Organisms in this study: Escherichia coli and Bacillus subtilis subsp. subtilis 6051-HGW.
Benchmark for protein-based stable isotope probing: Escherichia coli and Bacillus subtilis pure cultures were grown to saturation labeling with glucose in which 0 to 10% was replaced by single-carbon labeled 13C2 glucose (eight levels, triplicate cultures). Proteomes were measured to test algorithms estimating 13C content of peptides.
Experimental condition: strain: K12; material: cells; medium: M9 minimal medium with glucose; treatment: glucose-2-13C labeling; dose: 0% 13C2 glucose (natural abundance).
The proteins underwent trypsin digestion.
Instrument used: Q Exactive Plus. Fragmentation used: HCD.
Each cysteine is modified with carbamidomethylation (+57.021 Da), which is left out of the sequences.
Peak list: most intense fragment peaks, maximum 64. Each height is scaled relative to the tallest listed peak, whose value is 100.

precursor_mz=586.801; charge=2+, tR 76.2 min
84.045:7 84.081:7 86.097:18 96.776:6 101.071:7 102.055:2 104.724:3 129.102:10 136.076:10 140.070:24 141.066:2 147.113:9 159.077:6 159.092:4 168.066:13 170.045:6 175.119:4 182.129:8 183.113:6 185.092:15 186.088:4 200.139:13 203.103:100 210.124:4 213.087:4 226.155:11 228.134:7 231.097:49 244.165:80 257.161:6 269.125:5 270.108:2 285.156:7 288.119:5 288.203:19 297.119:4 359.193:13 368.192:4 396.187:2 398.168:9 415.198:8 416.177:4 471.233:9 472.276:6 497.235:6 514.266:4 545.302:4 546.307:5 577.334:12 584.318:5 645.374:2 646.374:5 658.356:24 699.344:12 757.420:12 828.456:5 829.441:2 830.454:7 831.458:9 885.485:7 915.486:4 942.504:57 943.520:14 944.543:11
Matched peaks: 147.113 y1 +K; 244.165 y2 +P; 359.193 y3 +D; 472.276 y4 +L; 658.356 y5 +W; 757.420 y6 +V; 828.456 y7 +A; 885.485 y8 +G; 942.504 y9 +G; 231.097 b2 +TE; 288.119 b3 +G; 416.177 b5 +GA; 129.102 y1-H2O; 226.155 y2-H2O; 213.087 b2-H2O; 270.108 b3-H2O; 398.168 b5-H2O; 497.235 b6-H2O; 203.103 a2; 186.088 internal GGA; 228.134 internal GAV; 285.156 internal GGAV; 415.198 internal WLD; 514.266 internal VWLD; 84.045 imm(E-H2O); 84.081 imm(K-NH3); 86.097 imm(L/I); 102.055 imm(E); 159.092 imm(W)
Match: TEGGAVWLDPK
Assignment confidence: 99%
Close rivals: none found
Elemental formula: C53H81N13O17
Calculated mass: 1171.5873 Da
Bond coverage: 9 of 10
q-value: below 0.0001
Order not fixed by the main ion series: T1-E2